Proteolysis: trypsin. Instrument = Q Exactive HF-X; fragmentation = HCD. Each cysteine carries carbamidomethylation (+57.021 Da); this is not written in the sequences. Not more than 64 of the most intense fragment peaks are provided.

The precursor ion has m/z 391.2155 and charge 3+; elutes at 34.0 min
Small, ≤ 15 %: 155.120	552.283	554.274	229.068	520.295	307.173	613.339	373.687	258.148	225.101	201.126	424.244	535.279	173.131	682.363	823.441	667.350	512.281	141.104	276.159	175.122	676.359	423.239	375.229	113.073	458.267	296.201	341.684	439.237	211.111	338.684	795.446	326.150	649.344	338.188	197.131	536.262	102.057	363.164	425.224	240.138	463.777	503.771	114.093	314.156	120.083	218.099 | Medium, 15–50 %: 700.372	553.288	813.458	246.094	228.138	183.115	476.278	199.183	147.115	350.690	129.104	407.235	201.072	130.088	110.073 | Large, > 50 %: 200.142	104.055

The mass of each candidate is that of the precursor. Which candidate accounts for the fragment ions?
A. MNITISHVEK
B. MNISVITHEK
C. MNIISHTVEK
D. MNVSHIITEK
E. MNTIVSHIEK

MNIISHTVEK, listed as C. In terms of matched b and y ions, the counts are 8 for A, 6 for B, 12 for C, 4 for D and 6 for E.

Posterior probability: 99%
Interpreted peaks: 147.115: y1, 276.159: y2, 375.229: y3, 476.278: y4, 613.339: y5, 307.173: y5(2+), 700.372: y6, 350.690: y6(2+), 813.458: y7, 407.235: y7(2+), 463.777: y8(2+), 246.094: b2, 129.104: y1-H2O, 130.088: y1-NH3, 258.148: y2-H2O, 458.267: y4-H2O, 682.363: y6-H2O, 341.684: y6-H2O(2+), 795.446: y7-H2O, 512.281: y9-NH3(2+), 229.068: b2-NH3, 218.099: a2, 173.131: IS-CO internal, 183.115: IS-H2O internal, 200.142: NI-CO internal, 201.126: IS internal, 225.101: SH internal, 228.138: NI internal, 326.150: SHT internal, 338.188: ISH internal, 425.224: SHTV internal, 439.237: ISHT internal, 102.057: imm(E), 104.055: imm(M), 110.073: imm(H)